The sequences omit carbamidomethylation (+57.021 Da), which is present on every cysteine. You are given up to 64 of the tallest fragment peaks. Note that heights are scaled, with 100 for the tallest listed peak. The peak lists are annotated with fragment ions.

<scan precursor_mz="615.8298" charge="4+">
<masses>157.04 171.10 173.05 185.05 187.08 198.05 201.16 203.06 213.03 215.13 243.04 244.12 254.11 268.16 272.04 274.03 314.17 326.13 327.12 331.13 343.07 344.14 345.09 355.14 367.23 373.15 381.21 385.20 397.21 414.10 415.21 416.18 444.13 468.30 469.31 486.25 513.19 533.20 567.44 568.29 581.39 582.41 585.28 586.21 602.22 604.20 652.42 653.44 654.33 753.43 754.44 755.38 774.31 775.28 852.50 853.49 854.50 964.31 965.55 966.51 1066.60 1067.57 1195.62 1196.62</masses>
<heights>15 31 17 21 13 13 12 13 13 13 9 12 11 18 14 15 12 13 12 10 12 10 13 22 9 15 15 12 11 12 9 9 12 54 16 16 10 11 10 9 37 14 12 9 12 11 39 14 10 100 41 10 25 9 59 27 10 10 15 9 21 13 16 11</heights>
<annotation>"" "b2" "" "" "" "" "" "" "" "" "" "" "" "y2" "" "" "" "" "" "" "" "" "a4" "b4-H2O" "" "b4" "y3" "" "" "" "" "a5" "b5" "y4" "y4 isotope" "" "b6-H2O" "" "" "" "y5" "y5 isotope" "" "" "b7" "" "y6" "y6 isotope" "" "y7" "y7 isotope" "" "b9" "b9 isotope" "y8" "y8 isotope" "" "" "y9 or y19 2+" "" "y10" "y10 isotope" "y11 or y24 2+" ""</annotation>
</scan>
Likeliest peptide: AVSDASAGDYGSAIETLVTAISLIK[Label:13C(6)15N(2)]
Match confidence: almost certain, 99%
Modified residues: a heavy SILAC label on K25
Chemical formula: C101[13C]6H178N24[15N]2O39
Monoisotopic mass: 2459.2886 Da
Cleavages seen: 13 of 24
Source protein: Cleavage and polyadenylation specificity factor subunit 6 (CPSF6, Q16630)
Taxon: Homo sapiens
Neutral mass: 2459.290 Da
Order taken from the database: A1-V2, S3-D4, S6-A7, G8-D9, Y10-E15, T16-L17, I24-K25

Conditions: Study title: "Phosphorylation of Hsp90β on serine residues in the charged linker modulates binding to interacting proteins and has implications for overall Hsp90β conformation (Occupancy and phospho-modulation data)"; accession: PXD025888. The sample material stems from Homo sapiens. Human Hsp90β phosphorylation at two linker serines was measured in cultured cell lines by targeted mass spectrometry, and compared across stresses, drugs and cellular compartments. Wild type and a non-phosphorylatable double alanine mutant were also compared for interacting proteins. Measurements were performed with Orbitrap Fusion as the instrument. Fragment masses are of low resolution, good to about 0.5 m/z.